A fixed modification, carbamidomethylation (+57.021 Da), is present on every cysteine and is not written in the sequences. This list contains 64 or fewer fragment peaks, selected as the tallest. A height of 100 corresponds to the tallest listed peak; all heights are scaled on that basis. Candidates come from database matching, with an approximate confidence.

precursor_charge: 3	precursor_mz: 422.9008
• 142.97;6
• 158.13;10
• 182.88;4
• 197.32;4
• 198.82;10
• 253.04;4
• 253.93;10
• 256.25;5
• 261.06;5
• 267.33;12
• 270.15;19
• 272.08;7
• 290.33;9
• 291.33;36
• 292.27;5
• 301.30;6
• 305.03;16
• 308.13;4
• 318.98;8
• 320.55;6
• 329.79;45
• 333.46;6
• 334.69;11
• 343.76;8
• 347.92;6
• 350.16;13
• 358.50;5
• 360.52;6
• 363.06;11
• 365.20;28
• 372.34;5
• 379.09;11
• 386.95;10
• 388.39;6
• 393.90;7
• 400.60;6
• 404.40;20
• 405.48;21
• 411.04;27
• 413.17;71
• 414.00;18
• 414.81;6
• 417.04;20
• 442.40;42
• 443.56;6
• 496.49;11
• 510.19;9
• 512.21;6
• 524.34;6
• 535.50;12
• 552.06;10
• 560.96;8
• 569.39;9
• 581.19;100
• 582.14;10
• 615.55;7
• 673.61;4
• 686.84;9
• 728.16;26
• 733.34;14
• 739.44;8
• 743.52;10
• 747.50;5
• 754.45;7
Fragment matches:
| m/z | ion |
|---|---|
| 411.04 | y3 +YTK |
| 524.34 | y4 +L |
| 581.19 | y5 +G |
| 291.33 | y5(2+) |
| 728.16 | y6 +F |
| 413.17 | y7(2+) +P |
| 256.25 | b2 +RV |
| 270.15 | b5(2+) +EGP |
| 343.76 | b6(2+) +F |
| 510.19 | b9(2+) +GLY |
| 334.69 | b6-H2O(2+) |
| 417.04 | p-H2O(3+) |
| 582.14 | y5+i |
Ranking:
1. RVEGPFGLYTK (prob. 0.99)
Formula: C59H91N15O16 | Matched intensity: 40% | Source protein: Uncharacterized protein (M408DRAFT_66421, A0A0C2WX76) | Location: 13-23 | Taxon: Serendipita vermifera | Measured neutral mass: 1265.681 Da | Specificity: one end was not made by the enzyme

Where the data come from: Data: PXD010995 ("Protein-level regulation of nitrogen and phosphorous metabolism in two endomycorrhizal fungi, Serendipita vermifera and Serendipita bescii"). The specimen is from Serendipita vermifera MAFF 305830. Sample conditions: method: 2D LC-MS/MS, LTQ Orbitrap. Digest: trypsin. Fragment tolerance: 0.5 m/z.